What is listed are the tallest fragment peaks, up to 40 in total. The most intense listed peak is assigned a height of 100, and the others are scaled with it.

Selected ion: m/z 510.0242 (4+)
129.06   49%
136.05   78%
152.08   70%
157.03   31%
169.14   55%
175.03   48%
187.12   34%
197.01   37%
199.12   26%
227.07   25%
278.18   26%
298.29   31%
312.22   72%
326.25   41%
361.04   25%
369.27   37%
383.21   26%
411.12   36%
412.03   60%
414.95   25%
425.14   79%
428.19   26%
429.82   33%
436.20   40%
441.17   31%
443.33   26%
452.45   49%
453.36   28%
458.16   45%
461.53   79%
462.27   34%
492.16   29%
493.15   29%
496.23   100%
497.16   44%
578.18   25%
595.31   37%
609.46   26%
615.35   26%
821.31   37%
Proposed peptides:
1. (ac)-AFKDTGKTPVEPEVAIHR (0.55)
2. AFKDTGK(ac)TPVEPEVAIHR (0.25)
3. AFK(ac)DTGKTPVEPEVAIHR (0.10)
Localization is not certain.
Peak identities (first sequence):
y(1) +R: 175.03
y(2) +H: 312.22
y(3) +I: 425.14
y(4) +A: 496.23
y(5) +V: 595.31
y(5)++: 298.29
y(7) +PE: 821.31
y(10)+++ +PVE: 383.21
y(1)-H2O: 157.03
y(5)-NH3: 578.18
y(11)-H2O++: 615.35
y(4) isotope: 497.16

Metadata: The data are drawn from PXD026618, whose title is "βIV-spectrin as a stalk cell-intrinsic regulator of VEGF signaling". The sample was prepared from Mus musculus. Tandem mass spectra were obtained on Orbitrap Fusion Lumos. The fragment scans are low resolution (about ±0.5 m/z).